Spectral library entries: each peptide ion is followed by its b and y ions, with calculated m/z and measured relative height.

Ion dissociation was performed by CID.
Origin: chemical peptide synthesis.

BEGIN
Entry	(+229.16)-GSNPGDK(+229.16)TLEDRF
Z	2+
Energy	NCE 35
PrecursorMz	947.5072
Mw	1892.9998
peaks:
322.187;0.13 <y2>
374.224;0.03 <b2>
437.214;0.10 <y3>
488.267;0.18 <b3>
557.816;0.01 <b7++>
566.257;0.02 <y4>
569.327;0.11 <y7++>
585.319;0.02 <b4>
608.340;0.02 <b8++>
642.341;0.03 <b5>
655.351;0.01 <y9++>
664.882;0.03 <b9++>
679.341;0.02 <y5>
703.878;0.13 <y10++>
729.404;0.05 <b10++>
757.368;1.00 <b6>
760.899;0.02 <y11++>
780.389;0.04 <y6>
786.917;0.25 <b11++>
804.415;0.02 <y12++>
864.968;0.33 <b12++>
1114.626;0.04 <b7>
1137.646;0.86 <y7>
1215.673;0.02 <b8>
1252.673;0.03 <y8>
1309.695;0.01 <y9>
1328.757;0.03 <b9>
1406.748;0.16 <y10>
1457.800;0.12 <b10>
1520.791;0.02 <y11>
1572.827;0.26 <b11>
1607.823;0.01 <y12>
END

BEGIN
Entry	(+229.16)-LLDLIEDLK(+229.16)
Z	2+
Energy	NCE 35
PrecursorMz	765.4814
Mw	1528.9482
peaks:
343.254;0.14 <b1>
376.276;0.11 <y1>
456.338;0.15 <b2>
489.360;0.39 <y2>
571.365;1.00 <b3>
594.358;0.01 <y8++>
604.387;0.07 <y3>
684.449;0.09 <b4>
733.429;0.13 <y4>
797.533;0.05 <b5>
846.513;0.09 <y5>
926.576;0.04 <b6>
959.597;0.91 <y6>
1041.603;0.26 <b7>
1074.624;0.19 <y7>
1154.687;0.03 <b8>
1187.708;0.09 <y8>
END

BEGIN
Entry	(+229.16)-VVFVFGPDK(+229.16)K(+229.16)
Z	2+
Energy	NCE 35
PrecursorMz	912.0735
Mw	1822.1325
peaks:
329.239;0.17 <b1>
376.276;0.09 <y1>
428.307;0.25 <b2>
501.821;0.03 <y5++>
575.375;0.50 <b3>
624.889;0.09 <y7++>
674.444;0.67 <b4>
698.424;0.04 <y8++>
724.439;0.05 <b9++>
733.534;1.00 <y2>
747.958;0.29 <y9++>
821.512;0.53 <b5>
848.561;0.07 <y3>
878.534;0.25 <b6>
945.613;0.28 <y4>
975.586;0.01 <b7>
1002.635;0.66 <y5>
1090.613;0.60 <b8>
1149.703;0.78 <y6>
1248.772;0.35 <y7>
1395.840;0.29 <y8>
1447.871;0.05 <b9>
1494.908;0.33 <y9>
END

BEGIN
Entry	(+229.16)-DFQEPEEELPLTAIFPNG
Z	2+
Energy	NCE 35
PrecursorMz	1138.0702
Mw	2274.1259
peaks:
434.203;0.38 <y4>
547.287;0.03 <y5>
618.325;0.07 <y6>
620.324;0.04 <b3>
719.372;0.04 <y7>
749.367;0.21 <b4>
929.509;0.49 <y9>
975.462;0.03 <b6>
1042.593;0.07 <y10>
1104.505;0.04 <b7>
1171.636;0.01 <y11>
1233.547;0.15 <b8>
1300.678;0.01 <y12>
1346.631;1.00 <b9>
1526.774;0.10 <y14>
1556.768;0.12 <b11>
1655.816;0.02 <y15>
1657.816;0.12 <b12>
1728.853;0.10 <b13>
1841.937;0.69 <b14>
1989.005;0.53 <b15>
END

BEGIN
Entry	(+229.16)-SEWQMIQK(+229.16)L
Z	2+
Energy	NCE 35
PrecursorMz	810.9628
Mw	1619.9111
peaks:
317.202;0.07 <b1>
446.245;0.27 <b2>
489.360;0.20 <y2>
588.344;0.01 <y7++>
617.418;0.32 <y3>
632.324;0.17 <b3>
652.865;0.01 <y8++>
730.502;0.28 <y4>
745.416;1.00 <b8++>
760.383;0.30 <b4>
861.543;0.25 <y5>
891.423;0.31 <b5>
989.602;0.20 <y6>
1004.507;0.26 <b6>
1132.566;0.20 <b7>
1175.681;0.28 <y7>
1304.723;0.09 <y8>
END

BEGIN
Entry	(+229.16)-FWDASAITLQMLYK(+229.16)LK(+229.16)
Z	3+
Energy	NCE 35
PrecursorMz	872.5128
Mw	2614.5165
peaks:
376.276;0.55 <y1>
377.239;0.29 <b1>
423.812;0.11 <y3++>
489.360;0.26 <y2>
505.344;0.18 <y4++>
561.886;0.21 <y5++>
563.318;0.11 <b2>
627.406;0.42 <y6++>
678.345;0.71 <b3>
691.436;0.32 <y7++>
749.382;0.21 <b4>
798.502;0.47 <y9++>
836.414;0.53 <b5>
846.618;0.37 <y3>
855.044;0.97 <y10++>
890.562;0.13 <y11++>
907.451;0.26 <b6>
934.078;0.13 <y12++>
969.597;1.00 <y13++>
1009.681;0.82 <y4>
1020.535;0.29 <b7>
1027.110;0.21 <y14++>
1064.089;0.58 <b14++>
1120.150;0.55 <y15++>
1121.583;0.42 <b8>
1122.765;0.26 <y5>
1234.667;0.08 <b9>
1253.806;0.24 <y6>
1362.725;0.08 <b10>
1381.864;0.11 <y7>
1493.766;0.03 <b11>
1494.948;0.05 <y8>
1595.996;0.03 <y9>
1606.850;0.05 <b12>
END

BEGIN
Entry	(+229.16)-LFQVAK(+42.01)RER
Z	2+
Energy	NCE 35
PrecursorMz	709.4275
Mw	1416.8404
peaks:
304.162;0.02 <y2>
315.688;0.03 <y4++>
343.254;0.05 <b1>
460.263;0.01 <y3>
479.800;0.01 <b6++>
490.323;0.04 <b2>
557.850;0.05 <b7++>
618.381;0.07 <b3>
622.372;0.14 <b8++>
630.368;0.11 <y4>
701.405;1.00 <y5>
717.450;0.03 <b4>
788.487;0.06 <b5>
800.474;0.02 <y6>
928.532;0.02 <y7>
958.592;0.03 <b6>
1075.601;0.03 <y8>
1114.693;0.02 <b7>
1243.736;0.15 <b8>
END